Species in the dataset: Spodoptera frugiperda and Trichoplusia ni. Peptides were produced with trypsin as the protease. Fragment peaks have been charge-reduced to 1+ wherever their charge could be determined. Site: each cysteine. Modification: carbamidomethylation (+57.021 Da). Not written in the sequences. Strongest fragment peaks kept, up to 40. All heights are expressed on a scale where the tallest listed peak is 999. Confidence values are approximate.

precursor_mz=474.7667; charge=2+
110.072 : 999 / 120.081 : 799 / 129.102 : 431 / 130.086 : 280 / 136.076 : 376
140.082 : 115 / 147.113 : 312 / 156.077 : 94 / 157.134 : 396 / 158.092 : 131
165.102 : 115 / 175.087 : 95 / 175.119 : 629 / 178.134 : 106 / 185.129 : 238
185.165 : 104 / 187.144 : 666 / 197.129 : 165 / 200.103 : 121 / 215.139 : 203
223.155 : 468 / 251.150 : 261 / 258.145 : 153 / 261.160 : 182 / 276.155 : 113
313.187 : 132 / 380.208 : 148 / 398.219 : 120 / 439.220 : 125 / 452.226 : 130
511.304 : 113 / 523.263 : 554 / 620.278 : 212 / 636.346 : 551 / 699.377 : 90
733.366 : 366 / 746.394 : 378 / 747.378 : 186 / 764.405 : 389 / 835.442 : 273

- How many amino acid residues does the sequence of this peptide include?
  Length: 8 residues.

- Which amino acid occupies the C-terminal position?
  R (arginine).

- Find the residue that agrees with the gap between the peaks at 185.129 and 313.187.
  Spacing 128.058 -> glutamine (Q), residue mass 128.059.

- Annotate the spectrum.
  175.119 -> y1 | 452.226 -> y3 | 523.263 -> y4 | 636.346 -> y5 | 764.405 -> y6 | 835.442 -> y7 | 185.129 -> b2 | 313.187 -> b3 | 158.092 -> y1-NH3 | 747.378 -> y6-NH3 | 157.134 -> a2 | 136.076 -> immonium Y

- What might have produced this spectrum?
  1. LAQLANYR (99%)

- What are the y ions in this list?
  y1, y3, y4, y5, y6 and y7.

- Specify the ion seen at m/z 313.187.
  Peak m/z 313.187 -> b3: the first 3 residues (LAQ), charge 1+.

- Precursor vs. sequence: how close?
  Error in ppm: 0.0 (calculated m/z 474.7667).